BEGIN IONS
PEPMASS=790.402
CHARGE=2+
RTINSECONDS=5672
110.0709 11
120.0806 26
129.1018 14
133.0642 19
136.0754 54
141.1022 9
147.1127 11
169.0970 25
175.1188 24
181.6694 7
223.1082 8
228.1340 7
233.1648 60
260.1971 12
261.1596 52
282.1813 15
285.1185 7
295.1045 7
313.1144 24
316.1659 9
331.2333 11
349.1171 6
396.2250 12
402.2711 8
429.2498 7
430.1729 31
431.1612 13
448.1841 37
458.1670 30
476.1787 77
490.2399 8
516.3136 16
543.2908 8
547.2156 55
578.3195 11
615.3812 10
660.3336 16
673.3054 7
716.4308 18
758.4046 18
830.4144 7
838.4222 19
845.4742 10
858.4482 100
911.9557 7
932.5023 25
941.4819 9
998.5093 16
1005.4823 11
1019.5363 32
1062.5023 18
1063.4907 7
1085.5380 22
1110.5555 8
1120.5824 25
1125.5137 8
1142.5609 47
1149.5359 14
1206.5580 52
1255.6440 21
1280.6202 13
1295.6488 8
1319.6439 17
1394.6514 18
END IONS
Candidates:
* LFIGSGM[+15.9949]PTGLWER [very strong, 99%]
Mods: oxidation on M7
Intensity explained: 40%
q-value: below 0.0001
From protein: Possible bifunctional enzyme long-chain acyl-CoA synthase and lipase (Rv1683, O33185)
Residues: 729-742
Taxon: Mycobacterium tuberculosis
Observed mass: 1578.789 Da
Order taken from the database: L1-F2, P8-L11, W12-E13
Ion assignments: F immonium (120.08), y1 (175.12), a2 (233.16), b2 (261.16), internal GSGM[+15.9949] (349.12), y3 (490.24), precursor-CH4SO++ (758.40), y7 (858.45), y8-CH4SO (941.48), y9-CH4SO (998.51), y8 (1005.48), y9 (1062.50), y10-CH4SO (1085.54), y11-CH4SO (1142.56), y10 (1149.54), y11 (1206.56), y12-CH4SO (1255.64), y12 (1319.64)

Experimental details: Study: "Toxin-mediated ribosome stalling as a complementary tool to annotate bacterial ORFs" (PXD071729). Sample source (organism): Mycobacterium tuberculosis H37Rv. Protease used: trypsin. The instrument in this experiment was Orbitrap Eclipse.